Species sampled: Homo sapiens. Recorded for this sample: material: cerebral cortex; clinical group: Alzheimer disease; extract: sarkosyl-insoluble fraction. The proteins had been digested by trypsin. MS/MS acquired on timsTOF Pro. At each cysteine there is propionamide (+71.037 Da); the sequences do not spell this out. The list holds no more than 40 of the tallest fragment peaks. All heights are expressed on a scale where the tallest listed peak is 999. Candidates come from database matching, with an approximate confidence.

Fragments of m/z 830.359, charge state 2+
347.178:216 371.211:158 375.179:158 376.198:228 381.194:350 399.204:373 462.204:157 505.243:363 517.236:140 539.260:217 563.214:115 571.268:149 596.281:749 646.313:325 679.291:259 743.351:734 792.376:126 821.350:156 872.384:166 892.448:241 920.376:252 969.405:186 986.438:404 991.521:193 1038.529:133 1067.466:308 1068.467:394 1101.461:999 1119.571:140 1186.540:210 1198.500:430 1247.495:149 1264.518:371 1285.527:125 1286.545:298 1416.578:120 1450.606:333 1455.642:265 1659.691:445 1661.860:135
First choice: GM[Oxidation]GLSMGSMICGWDK (very strong, 99%)
Monoisotopic mass: 1658.6925 Da
Intensity explained: 23%
Backbone bonds with an ion: 7 of 14
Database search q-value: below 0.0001
Source protein: Proteasome subunit beta type-8 (PSMB8, P28062)
Order not shown by the fragments: G1-M2, G3-L4, G7-M9, G12-K15
Identified fragments:
505.243,y4
679.291,y5
792.376,y6
1067.466,y9
1198.500,y10
1285.527,y11
1455.642,y13
462.204,b5
821.350,prec-H2O(2+)
1068.467,y9 isotope